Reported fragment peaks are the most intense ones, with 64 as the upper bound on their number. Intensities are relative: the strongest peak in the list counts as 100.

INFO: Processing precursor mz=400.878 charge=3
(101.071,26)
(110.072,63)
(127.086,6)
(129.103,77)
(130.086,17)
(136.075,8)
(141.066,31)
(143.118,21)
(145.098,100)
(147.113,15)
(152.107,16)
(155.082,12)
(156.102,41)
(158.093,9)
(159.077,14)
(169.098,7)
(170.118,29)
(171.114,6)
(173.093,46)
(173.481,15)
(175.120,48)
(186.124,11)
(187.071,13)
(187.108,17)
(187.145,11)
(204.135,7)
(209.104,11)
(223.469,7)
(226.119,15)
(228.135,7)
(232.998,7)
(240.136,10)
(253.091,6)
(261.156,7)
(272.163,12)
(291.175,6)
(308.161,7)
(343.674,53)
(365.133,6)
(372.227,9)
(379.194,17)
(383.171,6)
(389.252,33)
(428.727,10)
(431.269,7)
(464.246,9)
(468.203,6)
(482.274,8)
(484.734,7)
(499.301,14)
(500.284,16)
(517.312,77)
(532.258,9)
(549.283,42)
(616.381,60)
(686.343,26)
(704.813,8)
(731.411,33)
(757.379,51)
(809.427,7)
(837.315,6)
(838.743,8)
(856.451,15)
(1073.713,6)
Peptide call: TATAVAHC(cam)K(hib)R
P(correct): 0.90
PTMs: carbamidomethylation on C8 and hydroxyisobutyrylation on K9 | Formula: C49H85N17O16S | Matched intensity: 46% | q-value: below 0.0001 | Protein match: Small ribosomal subunit protein uS9 (Rps16, P14131) | Residues: 18-27 | Precursor neutral mass: 1199.612 Da
Ion assignments: 110.07: immonium H; 143.12: internal AV-CO; 145.10: a2; 155.08: b2-H2O; 158.09: y1-NH3; 171.11: internal AV; 173.09: b2; 175.12: y1; 209.10: internal AH; 272.16: internal TAV; 343.67: y4++; 372.23: y2-NH3; 379.19: y5++; 389.25: y2; 428.73: y6++; 464.25: y7++; 468.20: internal VAHC(cam); 532.26: y3-NH3; 549.28: y3; 686.34: y4; 757.38: y5; 856.45: y6

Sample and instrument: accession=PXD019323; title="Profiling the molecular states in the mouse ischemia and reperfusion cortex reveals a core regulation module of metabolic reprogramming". The sample originates from Mus musculus. The sample was digested using trypsin. MS/MS on Q Exactive Plus, fragmentation by HCD.